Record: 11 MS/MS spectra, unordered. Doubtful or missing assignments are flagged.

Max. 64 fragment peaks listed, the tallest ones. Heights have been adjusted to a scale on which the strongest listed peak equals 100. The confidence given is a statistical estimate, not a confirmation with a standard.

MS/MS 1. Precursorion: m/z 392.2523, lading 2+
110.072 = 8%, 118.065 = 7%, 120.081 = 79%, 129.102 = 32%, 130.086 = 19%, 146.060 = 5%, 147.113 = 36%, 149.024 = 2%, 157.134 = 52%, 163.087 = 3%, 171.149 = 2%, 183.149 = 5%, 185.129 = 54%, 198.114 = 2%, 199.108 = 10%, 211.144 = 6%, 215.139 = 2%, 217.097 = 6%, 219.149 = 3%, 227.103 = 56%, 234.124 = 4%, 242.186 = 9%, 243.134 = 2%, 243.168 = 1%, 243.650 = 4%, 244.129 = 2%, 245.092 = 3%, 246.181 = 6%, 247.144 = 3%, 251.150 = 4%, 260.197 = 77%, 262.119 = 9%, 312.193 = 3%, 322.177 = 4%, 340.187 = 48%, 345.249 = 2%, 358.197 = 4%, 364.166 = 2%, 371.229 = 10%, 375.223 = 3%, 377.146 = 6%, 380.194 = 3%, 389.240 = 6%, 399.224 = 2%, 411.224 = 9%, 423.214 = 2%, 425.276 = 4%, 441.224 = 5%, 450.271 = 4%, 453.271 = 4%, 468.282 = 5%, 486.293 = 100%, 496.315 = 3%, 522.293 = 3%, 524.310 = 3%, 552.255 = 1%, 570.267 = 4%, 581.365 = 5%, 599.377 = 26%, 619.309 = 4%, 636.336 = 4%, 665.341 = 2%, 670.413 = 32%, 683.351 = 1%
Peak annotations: y1 +K = 147.11; y2 +L = 260.20; y3 +E = 389.24; y4 +P = 486.29; y4++ = 243.65; y5 +L = 599.38; y6 +A = 670.41; b2 +IA = 185.13; b5 +LPE = 524.31; y1-H2O = 129.10; y1-NH3 = 130.09; y2-H2O = 242.19; y2-NH3 = 243.17; y3-H2O = 371.23; y4-H2O = 468.28; y5-H2O = 581.37; a2 = 157.13; a5 = 496.32; int. LP-CO = 183.15; int. PE-CO = 199.11; int. LP = 211.14; int. EL-CO = 215.14; int. PE = 227.10; int. EL = 243.13; int. LPE-H2O = 322.18; int. LPE = 340.19; int. ALPE = 411.22; int. LPEL = 453.27
Likeliest peptide: IALPELK, probability 0.95
Chemical formula: C37H66N8O10
Intensity explained: 75%
Precursor neutral mass: 782.490 Da
Order taken from the database: none

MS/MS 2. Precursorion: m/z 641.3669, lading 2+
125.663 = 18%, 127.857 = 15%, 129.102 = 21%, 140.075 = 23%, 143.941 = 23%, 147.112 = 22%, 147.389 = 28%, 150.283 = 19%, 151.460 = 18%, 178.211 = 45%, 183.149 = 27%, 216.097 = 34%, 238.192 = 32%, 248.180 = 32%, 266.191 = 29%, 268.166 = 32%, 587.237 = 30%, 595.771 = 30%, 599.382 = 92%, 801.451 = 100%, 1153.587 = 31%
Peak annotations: none made
Likeliest peptide: none found
Precursor neutral mass: 1280.719 Da

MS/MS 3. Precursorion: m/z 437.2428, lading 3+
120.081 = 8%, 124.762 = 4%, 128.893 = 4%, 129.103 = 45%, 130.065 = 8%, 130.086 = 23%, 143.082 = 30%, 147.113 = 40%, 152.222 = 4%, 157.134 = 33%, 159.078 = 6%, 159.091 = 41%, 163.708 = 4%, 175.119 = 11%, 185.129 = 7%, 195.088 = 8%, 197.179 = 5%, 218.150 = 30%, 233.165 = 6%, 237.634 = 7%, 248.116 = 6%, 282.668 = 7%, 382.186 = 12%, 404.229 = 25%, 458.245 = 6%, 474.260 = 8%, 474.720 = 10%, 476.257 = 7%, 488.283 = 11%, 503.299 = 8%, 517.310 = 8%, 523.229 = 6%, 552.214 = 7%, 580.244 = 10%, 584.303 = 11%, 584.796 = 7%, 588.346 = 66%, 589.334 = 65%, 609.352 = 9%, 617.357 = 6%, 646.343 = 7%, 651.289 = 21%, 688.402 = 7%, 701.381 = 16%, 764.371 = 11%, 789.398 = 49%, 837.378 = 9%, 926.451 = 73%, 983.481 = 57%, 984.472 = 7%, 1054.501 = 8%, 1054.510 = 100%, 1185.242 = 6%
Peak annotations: none made
Likeliest peptide: no reliable match
Precursor neutral mass: 1308.707 Da

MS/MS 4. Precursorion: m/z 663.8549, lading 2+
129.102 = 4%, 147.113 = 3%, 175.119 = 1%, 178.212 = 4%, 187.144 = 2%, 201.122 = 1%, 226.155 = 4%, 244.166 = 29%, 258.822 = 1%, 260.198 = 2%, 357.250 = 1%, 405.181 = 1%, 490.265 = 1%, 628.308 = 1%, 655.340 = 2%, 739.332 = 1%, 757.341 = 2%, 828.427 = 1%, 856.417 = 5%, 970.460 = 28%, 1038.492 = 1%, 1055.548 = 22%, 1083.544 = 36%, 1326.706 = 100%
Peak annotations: y1 +K = 147.11; y2 +P = 244.17; y3 +L = 357.25; b5 = 628.31; b7 +EV = 856.42; b8 +N = 970.46; b9 +L = 1083.54; y1-H2O = 129.10; y2-H2O = 226.16; b6-H2O = 739.33; a2 = 201.12; a7 = 828.43; a9 = 1055.55; prec-NH3++ = 655.34; prec = 1326.71
Likeliest peptide: EVNREEVNLPK, probability 0.90
Chemical formula: C56H95N17O20
Intensity explained: 94%
Precursor neutral mass: 1325.695 Da
Order taken from the database: E1-E5, E6-V7

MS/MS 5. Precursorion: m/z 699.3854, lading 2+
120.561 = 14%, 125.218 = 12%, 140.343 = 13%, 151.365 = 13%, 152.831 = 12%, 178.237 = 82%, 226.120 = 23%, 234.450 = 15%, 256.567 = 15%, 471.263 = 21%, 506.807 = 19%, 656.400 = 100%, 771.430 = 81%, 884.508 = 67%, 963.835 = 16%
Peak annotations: y6 = 656.40; y7 +D = 771.43
Likeliest peptide: KPNSLSDLGIEPK, probability 0.35
Precursor neutral mass: 1396.756 Da

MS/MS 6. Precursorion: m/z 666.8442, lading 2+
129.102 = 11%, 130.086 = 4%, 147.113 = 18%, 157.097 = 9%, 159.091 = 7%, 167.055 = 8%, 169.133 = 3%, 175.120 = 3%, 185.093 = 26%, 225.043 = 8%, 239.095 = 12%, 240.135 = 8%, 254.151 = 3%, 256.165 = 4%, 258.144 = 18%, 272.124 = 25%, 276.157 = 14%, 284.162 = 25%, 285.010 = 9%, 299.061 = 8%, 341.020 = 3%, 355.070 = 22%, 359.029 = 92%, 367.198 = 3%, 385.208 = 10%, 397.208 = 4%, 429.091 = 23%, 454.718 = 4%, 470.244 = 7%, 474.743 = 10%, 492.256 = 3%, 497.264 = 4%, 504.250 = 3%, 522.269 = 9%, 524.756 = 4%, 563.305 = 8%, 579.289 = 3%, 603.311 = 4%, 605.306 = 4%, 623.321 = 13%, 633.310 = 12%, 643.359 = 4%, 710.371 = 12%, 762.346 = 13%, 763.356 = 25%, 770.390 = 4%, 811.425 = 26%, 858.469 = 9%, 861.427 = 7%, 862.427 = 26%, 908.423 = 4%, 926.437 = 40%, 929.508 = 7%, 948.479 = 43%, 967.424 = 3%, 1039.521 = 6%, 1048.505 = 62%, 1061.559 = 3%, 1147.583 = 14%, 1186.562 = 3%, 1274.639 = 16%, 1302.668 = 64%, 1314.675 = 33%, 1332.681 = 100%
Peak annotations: none made
Likeliest peptide: none found
Precursor neutral mass: 1331.674 Da

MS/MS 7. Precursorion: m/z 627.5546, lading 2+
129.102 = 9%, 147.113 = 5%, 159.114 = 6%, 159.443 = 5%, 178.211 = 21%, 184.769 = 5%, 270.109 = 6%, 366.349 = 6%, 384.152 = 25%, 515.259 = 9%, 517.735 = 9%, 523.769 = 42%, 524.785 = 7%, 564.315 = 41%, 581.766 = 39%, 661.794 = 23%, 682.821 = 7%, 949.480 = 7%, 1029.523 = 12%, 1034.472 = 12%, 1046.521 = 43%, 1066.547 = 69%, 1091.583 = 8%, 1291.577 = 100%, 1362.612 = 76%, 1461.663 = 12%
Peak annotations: none made
Likeliest peptide: unassigned
Precursor neutral mass: 1253.095 Da

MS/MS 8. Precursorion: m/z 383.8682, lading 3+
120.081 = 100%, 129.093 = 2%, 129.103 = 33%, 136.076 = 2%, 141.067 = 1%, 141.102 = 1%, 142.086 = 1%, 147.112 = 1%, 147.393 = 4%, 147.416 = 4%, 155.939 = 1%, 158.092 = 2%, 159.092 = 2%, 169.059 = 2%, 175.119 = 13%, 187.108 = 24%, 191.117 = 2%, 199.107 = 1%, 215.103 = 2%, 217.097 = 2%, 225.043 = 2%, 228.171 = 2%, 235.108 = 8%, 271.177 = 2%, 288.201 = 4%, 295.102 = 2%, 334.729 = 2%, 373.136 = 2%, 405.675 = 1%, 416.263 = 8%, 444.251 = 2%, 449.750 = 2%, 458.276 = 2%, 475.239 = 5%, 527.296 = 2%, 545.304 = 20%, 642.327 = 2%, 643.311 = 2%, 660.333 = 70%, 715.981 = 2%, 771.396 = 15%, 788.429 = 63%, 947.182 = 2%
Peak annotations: y1 +R = 175.12; y2 +L = 288.20; y3 +Q = 416.26; y4 +E = 545.30; y5 +D = 660.33; y6 +K = 788.43; y7++ +V = 444.25; y1-NH3 = 158.09; y2-NH3 = 271.18; y4-H2O = 527.30; y5-H2O = 642.33; y5-NH3 = 643.31; y6-NH3 = 771.40; a2 = 235.11; int. DV-CO = 187.11; int. DV = 215.10; int. VK = 228.17; int. DEQ = 373.14; Imm-F = 120.08
Likeliest peptide: FDVKDEQLR, probability 0.99
Chemical formula: C50H80N14O17
Intensity explained: 81%
Species: Trichoplusia ni
Precursor neutral mass: 1148.583 Da
Order taken from the database: F1-D2

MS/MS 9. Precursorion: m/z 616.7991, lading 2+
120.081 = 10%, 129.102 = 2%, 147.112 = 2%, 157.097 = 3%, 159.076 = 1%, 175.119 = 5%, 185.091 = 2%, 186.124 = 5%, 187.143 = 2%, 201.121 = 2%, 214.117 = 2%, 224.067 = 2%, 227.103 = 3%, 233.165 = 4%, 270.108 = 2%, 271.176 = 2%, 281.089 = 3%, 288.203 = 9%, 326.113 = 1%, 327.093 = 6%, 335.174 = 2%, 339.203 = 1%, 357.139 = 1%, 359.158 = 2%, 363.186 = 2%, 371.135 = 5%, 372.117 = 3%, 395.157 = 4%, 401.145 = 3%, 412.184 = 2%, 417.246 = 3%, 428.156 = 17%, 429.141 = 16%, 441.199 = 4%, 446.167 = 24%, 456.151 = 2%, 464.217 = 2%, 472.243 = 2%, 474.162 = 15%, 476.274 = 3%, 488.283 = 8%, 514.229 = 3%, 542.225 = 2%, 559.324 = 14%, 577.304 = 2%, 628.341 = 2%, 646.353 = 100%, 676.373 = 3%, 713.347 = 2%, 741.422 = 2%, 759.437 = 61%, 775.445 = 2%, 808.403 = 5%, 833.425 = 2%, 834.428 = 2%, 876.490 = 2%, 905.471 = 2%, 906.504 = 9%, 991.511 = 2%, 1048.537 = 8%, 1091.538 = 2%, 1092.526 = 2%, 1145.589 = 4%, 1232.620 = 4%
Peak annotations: none made
Likeliest peptide: none found
Precursor neutral mass: 1231.584 Da

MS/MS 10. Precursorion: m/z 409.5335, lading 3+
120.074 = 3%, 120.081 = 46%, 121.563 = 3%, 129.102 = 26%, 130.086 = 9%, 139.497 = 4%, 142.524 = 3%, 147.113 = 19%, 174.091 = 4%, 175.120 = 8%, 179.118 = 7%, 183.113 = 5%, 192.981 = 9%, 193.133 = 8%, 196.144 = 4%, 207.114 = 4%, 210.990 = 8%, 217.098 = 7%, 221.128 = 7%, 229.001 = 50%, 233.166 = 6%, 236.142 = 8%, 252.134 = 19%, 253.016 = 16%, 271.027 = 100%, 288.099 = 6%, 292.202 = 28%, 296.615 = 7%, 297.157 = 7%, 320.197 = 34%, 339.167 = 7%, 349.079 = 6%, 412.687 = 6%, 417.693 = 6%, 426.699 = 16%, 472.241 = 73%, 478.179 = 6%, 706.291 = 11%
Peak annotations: none made
Likeliest peptide: not identified
Precursor neutral mass: 1225.579 Da

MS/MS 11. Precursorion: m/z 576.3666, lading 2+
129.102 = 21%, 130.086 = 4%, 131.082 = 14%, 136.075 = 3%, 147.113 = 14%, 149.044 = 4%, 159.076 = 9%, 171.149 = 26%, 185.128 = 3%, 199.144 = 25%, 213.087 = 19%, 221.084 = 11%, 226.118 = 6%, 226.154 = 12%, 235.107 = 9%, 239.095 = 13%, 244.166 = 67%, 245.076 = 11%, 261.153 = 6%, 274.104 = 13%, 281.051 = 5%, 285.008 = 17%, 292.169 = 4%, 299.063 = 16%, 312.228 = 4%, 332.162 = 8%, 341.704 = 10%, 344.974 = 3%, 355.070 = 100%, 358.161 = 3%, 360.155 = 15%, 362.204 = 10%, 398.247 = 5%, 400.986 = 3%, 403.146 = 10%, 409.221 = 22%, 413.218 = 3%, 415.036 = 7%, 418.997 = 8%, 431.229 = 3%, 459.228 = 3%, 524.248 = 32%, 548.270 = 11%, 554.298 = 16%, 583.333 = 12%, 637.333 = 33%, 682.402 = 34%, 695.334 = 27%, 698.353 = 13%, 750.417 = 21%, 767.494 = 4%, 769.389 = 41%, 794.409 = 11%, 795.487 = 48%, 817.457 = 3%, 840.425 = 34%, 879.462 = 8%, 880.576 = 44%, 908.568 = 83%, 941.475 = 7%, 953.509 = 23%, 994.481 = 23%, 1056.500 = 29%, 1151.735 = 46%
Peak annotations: y1 +K = 147.11; y2 +P = 244.17; b5 = 583.33; b5++ = 292.17; b6 +V = 682.40; b6++ = 341.70; b7 +L = 795.49; b7++ = 398.25; b8 +I = 908.57; y1-H2O = 129.10; y1-NH3 = 130.09; y2-H2O = 226.15; a7 = 767.49; a8 = 880.58; prec = 1151.74
Likeliest peptide: RNALQVLIPK, probability 0.75
Precursor neutral mass: 1150.719 Da

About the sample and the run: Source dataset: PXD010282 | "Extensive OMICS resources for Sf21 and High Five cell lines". The study's record names Spodoptera frugiperda and Trichoplusia ni. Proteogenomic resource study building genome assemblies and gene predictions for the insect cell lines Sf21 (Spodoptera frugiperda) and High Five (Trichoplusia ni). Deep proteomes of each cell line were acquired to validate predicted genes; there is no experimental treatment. Proteins were subjected to digestion with trypsin. Fragment m/z values are singly charged equivalents where a charge could be assigned, and as recorded otherwise.